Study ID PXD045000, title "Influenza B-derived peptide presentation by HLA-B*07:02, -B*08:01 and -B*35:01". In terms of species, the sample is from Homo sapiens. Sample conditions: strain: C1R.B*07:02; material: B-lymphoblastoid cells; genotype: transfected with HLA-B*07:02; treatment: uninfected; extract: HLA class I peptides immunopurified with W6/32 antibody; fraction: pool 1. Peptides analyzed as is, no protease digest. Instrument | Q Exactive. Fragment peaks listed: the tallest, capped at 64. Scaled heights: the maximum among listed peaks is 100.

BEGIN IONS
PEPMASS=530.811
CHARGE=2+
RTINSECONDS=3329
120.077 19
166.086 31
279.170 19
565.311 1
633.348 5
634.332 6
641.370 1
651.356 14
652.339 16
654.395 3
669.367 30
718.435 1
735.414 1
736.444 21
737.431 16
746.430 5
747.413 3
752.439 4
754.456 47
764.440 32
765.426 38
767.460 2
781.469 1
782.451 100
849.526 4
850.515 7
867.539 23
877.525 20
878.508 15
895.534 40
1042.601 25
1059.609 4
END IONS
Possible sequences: {"QPRLSSILF": "90%"}
Molecular formula: C49H81N13O13; Calculated mass: 1059.6077 Da; Backbone bonds with an ion: 3 of 8; Protein: Protein diaphanous homolog 2 (DIAPH2, O60879); Residues: 791-799; Protein's organism: Homo sapiens; Order taken from the database: Q1-S6
Assigned peaks: 166.086 (y_1); 279.170 (y_2); 565.311 (b_5-NH3); 641.370 (a_6); 651.356 (b_6-H2O); 652.339 (b_6-NH3); 654.395 (internal PRLSSI); 669.367 (b_6); 754.456 (a_7); 764.440 (b_7-H2O); 765.426 (b_7-NH3); 782.451 (b_7); 867.539 (a_8); 877.525 (b_8-H2O); 878.508 (b_8-NH3); 895.534 (b_8)